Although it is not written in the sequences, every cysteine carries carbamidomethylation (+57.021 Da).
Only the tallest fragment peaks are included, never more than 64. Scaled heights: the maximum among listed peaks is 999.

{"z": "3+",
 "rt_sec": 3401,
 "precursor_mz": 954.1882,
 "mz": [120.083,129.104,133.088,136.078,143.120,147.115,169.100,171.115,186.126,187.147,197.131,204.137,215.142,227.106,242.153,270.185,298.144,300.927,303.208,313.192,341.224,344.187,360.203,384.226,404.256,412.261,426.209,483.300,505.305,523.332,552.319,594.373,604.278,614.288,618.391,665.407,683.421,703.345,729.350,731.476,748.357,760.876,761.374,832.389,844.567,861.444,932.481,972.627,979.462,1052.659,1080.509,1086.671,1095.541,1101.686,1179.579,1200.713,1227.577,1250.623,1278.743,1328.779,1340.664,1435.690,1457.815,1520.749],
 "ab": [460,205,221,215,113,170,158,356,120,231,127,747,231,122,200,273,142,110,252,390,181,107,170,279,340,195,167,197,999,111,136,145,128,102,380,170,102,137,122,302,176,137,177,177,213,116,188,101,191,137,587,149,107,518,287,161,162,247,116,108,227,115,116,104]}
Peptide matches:
* VAVAAASLGNETFTAEQNNQLLITTVGK	99%
Modifications: none
Formula: C124H206N34O43
Monoisotopic mass: 2859.4978 Da
Precursor mass error: +15.7 ppm
Intensity explained: 51%
Bonds covered: 19 of 27
From protein: DNA-directed RNA polymerase subunit beta' (rpoC, P77839)
Taxon: Brochothrix thermosphacta
Residues the ladder does not order: V1-A2, S7-L8, G9-A15
Ions assigned: 120.083 immonium F; 129.104 y1-H2O; 143.120 a2; 147.115 y1; 171.115 b2; 186.126 y2-H2O; 204.137 y2; 242.153 int(QL); 270.185 b3; 303.208 y3; 313.192 int(AVAA); 341.224 b4; 404.256 y4; 412.261 b5; 483.300 b6; 505.305 y5; 552.319 b7-H2O; 618.391 y6; 665.407 b8-H2O; 683.421 b8; 731.476 y7; 844.567 y8; 972.627 y9; 1086.671 y10; 1200.713 y11; 1328.779 y12; 1457.815 y13
Likely co-fragmented peptide: TLEEGQAVTFEVEDGQR [z=2] - 215.142 b2; 344.187 b3; 360.203 y3; 604.278 y5; 703.345 y6; 729.350 b7; 832.389 y7; 979.462 y8; 1080.509 y9; 1179.579 y10; 1250.623 y11

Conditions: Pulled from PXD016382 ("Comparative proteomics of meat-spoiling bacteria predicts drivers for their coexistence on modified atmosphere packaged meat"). Experimental condition: material: bacterial cells; medium: meat simulation medium; time: exponential growth phase. Proteolytic enzyme: trypsin. Instrument: Q Exactive HF-X; fragmentation: HCD.